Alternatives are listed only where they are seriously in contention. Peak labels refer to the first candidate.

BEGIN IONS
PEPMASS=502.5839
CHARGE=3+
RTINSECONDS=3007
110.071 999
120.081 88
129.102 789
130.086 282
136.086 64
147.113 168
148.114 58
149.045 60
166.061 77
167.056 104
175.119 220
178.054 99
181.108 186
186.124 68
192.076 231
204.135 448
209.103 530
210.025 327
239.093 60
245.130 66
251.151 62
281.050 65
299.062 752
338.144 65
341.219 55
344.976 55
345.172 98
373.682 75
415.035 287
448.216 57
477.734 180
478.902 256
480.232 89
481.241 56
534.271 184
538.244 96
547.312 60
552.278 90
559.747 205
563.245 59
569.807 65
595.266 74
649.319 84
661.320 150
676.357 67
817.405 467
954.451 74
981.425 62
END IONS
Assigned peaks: 110.071 (Imm-H), 129.102 (y1-H2O), 130.086 (y1-NH3), 147.113 (y1), 181.108 (a2), 186.124 (y2-H2O), 204.135 (y2), 209.103 (b2), 251.151 (internal-LH), 338.144 (b3), 345.172 (b6^2), 373.682 (b7^2), 477.734 (y9^2), 478.902 (y13^3), 481.241 (internal-HETL), 534.271 (y10^2), 538.244 (b10^2), 552.278 (b5), 595.266 (b11^2), 649.319 (y12^2), 661.320 (y6), 817.405 (y8), 954.451 (y9)
Sequences that fit:
1. AHETLHGVDDNIGK 99%
Modifications: none
Matched intensity: 62%
Measured neutral mass: 1504.730 Da

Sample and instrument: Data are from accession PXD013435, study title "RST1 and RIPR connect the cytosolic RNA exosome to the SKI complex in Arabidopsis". Species of origin: Arabidopsis thaliana. Protein digestion was performed with trypsin. The peptides were measured on Q Exactive.